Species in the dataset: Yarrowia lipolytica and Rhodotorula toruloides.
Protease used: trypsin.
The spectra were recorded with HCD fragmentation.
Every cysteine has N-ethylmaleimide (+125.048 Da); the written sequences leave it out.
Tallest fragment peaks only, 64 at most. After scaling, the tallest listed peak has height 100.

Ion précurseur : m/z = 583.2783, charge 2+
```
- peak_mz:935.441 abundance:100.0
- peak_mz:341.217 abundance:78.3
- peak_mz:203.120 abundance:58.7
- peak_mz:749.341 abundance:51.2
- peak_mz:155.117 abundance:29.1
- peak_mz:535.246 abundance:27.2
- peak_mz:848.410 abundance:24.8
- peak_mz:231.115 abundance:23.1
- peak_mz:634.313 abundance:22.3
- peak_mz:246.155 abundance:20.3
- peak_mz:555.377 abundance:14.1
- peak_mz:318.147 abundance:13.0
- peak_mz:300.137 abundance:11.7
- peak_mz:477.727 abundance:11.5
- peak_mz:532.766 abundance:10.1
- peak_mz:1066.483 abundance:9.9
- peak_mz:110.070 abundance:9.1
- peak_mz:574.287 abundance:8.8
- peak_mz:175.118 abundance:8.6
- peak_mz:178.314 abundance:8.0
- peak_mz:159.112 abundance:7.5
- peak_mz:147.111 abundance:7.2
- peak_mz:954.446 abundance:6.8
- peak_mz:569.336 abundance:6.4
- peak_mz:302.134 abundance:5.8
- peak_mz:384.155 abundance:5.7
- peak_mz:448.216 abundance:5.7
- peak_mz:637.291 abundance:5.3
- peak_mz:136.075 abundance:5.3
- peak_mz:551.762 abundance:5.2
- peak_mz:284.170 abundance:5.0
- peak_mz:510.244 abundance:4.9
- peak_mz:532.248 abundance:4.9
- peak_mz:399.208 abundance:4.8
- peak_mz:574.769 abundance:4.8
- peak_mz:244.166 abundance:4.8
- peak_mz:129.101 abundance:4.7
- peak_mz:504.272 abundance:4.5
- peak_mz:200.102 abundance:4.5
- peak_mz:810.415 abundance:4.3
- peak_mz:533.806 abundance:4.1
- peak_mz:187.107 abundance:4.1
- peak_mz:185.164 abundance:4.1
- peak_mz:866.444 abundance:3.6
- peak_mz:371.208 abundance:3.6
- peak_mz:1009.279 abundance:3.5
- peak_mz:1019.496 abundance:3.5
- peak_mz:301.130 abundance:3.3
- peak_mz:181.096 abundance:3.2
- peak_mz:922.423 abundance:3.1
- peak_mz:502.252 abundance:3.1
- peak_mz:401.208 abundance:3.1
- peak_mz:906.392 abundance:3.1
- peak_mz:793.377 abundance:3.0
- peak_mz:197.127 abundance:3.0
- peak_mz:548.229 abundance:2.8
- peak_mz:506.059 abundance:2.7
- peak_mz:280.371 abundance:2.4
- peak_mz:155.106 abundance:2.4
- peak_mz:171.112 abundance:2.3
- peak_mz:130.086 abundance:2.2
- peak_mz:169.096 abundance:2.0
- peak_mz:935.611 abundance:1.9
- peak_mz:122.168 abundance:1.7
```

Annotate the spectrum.
y1 at 175.118, y2 at 246.155, y4 at 448.216, y5 at 535.246, y6 at 634.313, y7 at 749.341, y8 at 848.410, y9 at 935.441, y10 at 1066.483, b2 at 231.115, b3 at 318.147, b5 at 532.248, b3-H2O at 300.137, b4-H2O at 399.208, a2 at 203.120, parent-NH3++ at 574.769, SV-CO internal at 159.112, SV-H2O internal at 169.096, SV internal at 187.107, SVD internal at 302.134

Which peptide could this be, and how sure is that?
VMSVDVSSDAR
Chance of being right: 0.99

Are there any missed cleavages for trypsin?
Zero missed sites.

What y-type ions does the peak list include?
y1, y2, y4, y5, y6, y7, y8, y9 and y10.

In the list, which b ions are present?
b2, b3 and b5.

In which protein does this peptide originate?
U4/U6 snRNP-specific spliceosomal protein (AAT19DRAFT_11524, A0A2S9ZX13, Rhodotorula toruloides), residues 500 to 510; number of other genes with the same peptide: 2.